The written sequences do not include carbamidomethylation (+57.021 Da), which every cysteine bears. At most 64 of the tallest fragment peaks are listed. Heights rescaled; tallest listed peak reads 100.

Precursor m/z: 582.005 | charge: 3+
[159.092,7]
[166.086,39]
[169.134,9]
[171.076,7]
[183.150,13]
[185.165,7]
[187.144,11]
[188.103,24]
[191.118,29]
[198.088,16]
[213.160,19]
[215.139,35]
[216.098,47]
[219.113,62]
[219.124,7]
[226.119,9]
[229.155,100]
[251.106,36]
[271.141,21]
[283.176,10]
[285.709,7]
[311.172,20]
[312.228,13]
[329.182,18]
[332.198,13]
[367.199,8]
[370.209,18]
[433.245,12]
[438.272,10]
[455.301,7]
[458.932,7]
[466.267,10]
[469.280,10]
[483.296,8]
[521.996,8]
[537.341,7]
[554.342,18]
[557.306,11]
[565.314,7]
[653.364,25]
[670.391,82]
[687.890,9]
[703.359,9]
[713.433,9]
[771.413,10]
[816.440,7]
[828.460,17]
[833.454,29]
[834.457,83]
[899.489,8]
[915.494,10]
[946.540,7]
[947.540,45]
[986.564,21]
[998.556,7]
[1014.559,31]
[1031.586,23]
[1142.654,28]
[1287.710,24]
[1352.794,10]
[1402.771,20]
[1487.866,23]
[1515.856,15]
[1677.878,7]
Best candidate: KRTLVDDSVKYPLPL (secure)
Chemical formula: C80H134N20O23
Monoisotopic mass: 1742.9931 Da
Intensity explained: 27%
Bond coverage: 8 of 14
Source protein: NADH-cytochrome b5 reductase (hpo-19, O16521)
Position in protein: 41-55
Species: Caenorhabditis elegans
Observed mass: 1742.993 Da
Order not shown by the fragments: K1-D6, P14-L15
Peak identities: 229.16: y2, 653.36: b11++, 713.43: b6, 828.46: b7, 915.49: b8, 986.56: a9, 1014.56: b9, 1031.59: y9, 1142.65: b10, 1287.71: b11-H2O, 1402.77: b12, 1487.87: a13, 1515.86: b13

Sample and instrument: Sample organism: Caenorhabditis elegans. Sample conditions: strain: syp-4::ha(ie29); gfp::cosa-1(meIs8); genotype: HA-tagged SYP-4, GFP-tagged COSA-1; material: meiotic nuclei from germline; time: young adult (48 hours after L1); medium: peptone-enriched nematode growth medium with E. coli OP50; treatment: bait: anti-HA antibody (SYP-4::HA); extract: anti-HA immunoprecipitation, in-gel digestion. Peptides were generated by digestion with chymotrypsin.